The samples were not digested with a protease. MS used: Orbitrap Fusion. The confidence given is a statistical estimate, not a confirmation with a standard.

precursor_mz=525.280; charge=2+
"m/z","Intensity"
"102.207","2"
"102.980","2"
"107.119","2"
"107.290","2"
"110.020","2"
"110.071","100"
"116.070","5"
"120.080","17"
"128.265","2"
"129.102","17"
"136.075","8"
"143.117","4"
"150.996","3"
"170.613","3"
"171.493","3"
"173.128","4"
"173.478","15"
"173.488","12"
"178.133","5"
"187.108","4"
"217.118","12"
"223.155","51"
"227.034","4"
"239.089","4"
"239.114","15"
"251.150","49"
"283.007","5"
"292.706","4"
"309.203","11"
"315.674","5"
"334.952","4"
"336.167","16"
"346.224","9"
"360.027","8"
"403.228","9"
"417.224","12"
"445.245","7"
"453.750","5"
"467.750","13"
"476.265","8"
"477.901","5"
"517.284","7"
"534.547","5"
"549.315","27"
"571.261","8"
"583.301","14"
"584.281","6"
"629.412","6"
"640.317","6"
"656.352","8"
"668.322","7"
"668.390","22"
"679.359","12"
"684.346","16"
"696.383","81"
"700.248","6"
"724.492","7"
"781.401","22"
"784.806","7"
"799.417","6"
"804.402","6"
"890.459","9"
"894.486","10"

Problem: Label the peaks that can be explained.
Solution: 116.070 is y1 +P; 217.118 is y2 +T; 799.417 is y7; 251.150 is b2 +HL; 549.315 is b5 +INA; 696.383 is b6 +F; 417.224 is b7(2+) +H; 467.750 is b8(2+) +T; 336.167 is y3-H2O; 668.322 is y6-H2O; 781.401 is y7-H2O; 894.486 is y8-H2O; 346.224 is b3-H2O; 679.359 is b6-NH3; 223.155 is a2; 668.390 is a6; 239.114 is HT internal; 110.071 is immonium H; 120.080 is immonium F

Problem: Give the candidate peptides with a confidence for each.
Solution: HLINAFHTP (confidence 95%)

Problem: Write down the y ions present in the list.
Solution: y1, y2 and y7.

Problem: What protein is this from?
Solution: ATP-dependent zinc metalloprotease YME1L1 (YME1L1, Q96TA2), residues 18 to 26.